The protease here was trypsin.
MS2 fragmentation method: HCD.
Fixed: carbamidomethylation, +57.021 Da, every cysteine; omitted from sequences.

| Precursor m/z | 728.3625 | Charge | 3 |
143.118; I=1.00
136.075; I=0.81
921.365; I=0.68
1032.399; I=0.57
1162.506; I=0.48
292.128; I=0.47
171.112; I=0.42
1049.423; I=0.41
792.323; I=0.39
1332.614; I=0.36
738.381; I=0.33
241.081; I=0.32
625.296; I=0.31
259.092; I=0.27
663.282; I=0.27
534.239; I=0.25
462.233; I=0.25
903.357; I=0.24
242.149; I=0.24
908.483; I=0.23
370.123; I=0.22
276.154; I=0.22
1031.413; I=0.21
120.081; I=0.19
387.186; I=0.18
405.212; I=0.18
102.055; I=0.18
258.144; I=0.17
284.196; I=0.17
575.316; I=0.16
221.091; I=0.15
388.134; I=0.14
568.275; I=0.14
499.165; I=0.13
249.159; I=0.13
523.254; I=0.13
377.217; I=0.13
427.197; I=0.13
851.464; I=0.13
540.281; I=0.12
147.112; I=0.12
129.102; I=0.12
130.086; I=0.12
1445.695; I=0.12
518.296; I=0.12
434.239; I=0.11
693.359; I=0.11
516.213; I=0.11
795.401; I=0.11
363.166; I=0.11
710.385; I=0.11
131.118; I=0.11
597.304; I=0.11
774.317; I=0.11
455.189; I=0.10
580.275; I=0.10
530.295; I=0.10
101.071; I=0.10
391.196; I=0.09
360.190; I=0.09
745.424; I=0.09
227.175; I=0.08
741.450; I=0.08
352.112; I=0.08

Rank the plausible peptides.
AVYGAYILGILQEEEEEEK
Est. probability: 99%

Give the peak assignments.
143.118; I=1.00 a2
136.075; I=0.81 imm. Y
921.365; I=0.68 y7
1032.399; I=0.57 y8-NH3
1162.506; I=0.48 y9
292.128; I=0.47 internal YGA
171.112; I=0.42 b2
1049.423; I=0.41 y8
792.323; I=0.39 y6
1332.614; I=0.36 y11
738.381; I=0.33 b7
241.081; I=0.32 internal EE-H2O
625.296; I=0.31 b6
259.092; I=0.27 internal EE
663.282; I=0.27 y5
534.239; I=0.25 y4
462.233; I=0.25 b5
903.357; I=0.24 y7-H2O
242.149; I=0.24 internal LQ
908.483; I=0.23 b9
370.123; I=0.22 internal EEE-H2O
276.154; I=0.22 y2
1031.413; I=0.21 y8-H2O
120.081; I=0.19 ?
387.186; I=0.18 y3-H2O
405.212; I=0.18 internal GAYI
102.055; I=0.18 imm. E
258.144; I=0.17 y2-H2O
284.196; I=0.17 internal ILG
575.316; I=0.16 ?
221.091; I=0.15 internal YG
388.134; I=0.14 internal EEE
568.275; I=0.14 ?
499.165; I=0.13 ?
249.159; I=0.13 ?
523.254; I=0.13 ?
377.217; I=0.13 ?
427.197; I=0.13 ?
851.464; I=0.13 b8
540.281; I=0.12 ?
147.112; I=0.12 y1
129.102; I=0.12 y1-H2O
130.086; I=0.12 y1-NH3
1445.695; I=0.12 y12
518.296; I=0.12 ?
434.239; I=0.11 a5
693.359; I=0.11 ?
516.213; I=0.11 y8-H2O²⁺
795.401; I=0.11 ?
363.166; I=0.11 ?
710.385; I=0.11 a7
131.118; I=0.11 ?
597.304; I=0.11 a6
774.317; I=0.11 y6-H2O
455.189; I=0.10 internal YGAY
580.275; I=0.10 ?
530.295; I=0.10 ?
101.071; I=0.10 imm. Q
391.196; I=0.09 b4
360.190; I=0.09 ?
745.424; I=0.09 ?
227.175; I=0.08 internal IL
741.450; I=0.08 ?
352.112; I=0.08 ?

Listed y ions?
y1, y2, y4, y5, y6, y7, y8, y9, y11 and y12.